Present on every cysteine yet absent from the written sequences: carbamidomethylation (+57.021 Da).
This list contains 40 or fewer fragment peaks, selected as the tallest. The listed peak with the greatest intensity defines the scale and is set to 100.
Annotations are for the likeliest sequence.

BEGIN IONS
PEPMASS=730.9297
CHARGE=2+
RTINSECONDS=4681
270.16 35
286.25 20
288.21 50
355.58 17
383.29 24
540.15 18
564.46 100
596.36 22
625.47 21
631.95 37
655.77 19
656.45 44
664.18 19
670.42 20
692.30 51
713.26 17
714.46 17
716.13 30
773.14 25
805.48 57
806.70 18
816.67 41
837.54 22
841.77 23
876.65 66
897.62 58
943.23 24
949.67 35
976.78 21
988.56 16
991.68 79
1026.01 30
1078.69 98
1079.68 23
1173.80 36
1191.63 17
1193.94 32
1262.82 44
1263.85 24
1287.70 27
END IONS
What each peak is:
270.16 → b3
288.21 → y2
383.29 → b4
540.15 → y9^2+
564.46 → y4
596.36 → y10^2+
631.95 → y11^2+
656.45 → b7
692.30 → y5
805.48 → y6
876.65 → y7
897.62 → b9
991.68 → y8
1078.69 → y9
1079.68 → y9 isotope
1173.80 → b11
1191.63 → y10
1262.82 → y11
1263.85 → y11 isotope
Ranked matches:
1. VVAISDALQYLLR | high
Modified residues: none; Error: +3.4 ppm; Cleavages seen: 9 of 12; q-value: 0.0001; From protein: SAM-dependent MTase RsmB/NOP-type domain-containing protein (Tb11.01.8230, Q381D3); Protein positions: 940-952; Protein's organism: Trypanosoma brucei; Measured neutral mass: 1459.845 Da; Stretches of unproven order: Y10-L11, L12-R13

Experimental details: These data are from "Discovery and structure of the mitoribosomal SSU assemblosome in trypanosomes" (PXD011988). Sample source (organism): Trypanosoma brucei brucei TREU927. The sample: strain: TREU927; material: affinity-purified mitoribosomal small subunit assembly intermediate. Proteins were proteolysed with trypsin. MS instrument: LTQ Orbitrap Elite. Fragment masses are of low resolution, good to about 0.5 m/z.